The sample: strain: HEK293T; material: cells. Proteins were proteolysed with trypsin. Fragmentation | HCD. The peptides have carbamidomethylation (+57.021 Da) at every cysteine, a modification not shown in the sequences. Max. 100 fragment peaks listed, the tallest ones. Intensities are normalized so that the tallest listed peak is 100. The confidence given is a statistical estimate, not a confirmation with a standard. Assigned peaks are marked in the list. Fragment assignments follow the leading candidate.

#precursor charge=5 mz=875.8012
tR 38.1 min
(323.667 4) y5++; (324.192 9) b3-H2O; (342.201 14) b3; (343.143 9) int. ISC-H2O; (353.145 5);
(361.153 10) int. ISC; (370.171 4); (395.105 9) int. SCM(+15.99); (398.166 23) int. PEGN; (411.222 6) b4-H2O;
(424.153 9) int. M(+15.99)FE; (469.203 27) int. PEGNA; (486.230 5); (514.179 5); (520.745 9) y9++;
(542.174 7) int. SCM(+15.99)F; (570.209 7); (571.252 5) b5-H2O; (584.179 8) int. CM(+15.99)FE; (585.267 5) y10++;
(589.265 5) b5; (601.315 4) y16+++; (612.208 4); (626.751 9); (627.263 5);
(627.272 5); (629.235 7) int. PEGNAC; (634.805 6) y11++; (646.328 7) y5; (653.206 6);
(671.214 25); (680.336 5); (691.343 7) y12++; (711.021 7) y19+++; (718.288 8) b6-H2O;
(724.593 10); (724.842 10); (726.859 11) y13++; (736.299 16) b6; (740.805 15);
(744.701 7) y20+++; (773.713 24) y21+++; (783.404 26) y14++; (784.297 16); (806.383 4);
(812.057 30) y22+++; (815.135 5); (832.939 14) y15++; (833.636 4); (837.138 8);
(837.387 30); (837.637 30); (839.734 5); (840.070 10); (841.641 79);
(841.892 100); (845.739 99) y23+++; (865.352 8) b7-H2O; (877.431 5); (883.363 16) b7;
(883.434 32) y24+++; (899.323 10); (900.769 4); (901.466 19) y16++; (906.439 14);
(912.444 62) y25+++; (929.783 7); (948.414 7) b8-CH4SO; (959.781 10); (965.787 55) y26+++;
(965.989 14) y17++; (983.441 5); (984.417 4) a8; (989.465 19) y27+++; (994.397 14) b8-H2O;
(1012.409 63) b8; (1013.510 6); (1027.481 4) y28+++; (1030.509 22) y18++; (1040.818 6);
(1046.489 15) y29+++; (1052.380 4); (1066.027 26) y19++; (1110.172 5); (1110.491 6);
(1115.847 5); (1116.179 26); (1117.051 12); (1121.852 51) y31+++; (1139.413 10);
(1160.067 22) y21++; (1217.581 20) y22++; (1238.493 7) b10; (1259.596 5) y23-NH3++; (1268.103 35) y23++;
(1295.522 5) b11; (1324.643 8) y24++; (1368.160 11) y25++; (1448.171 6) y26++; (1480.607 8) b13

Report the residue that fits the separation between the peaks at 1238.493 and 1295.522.
The residue matching the gap of 57.029 is glycine (G), residue mass 57.021.

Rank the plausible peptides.
EVISCM(+15.99)FEPEGNACSLTDSTAEEHVLALVEHAADEARDR (prob. 99%)

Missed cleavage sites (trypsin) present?
Missed after R37; count 1.

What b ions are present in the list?
b3, b5, b6, b7, b8, b10, b11 and b13.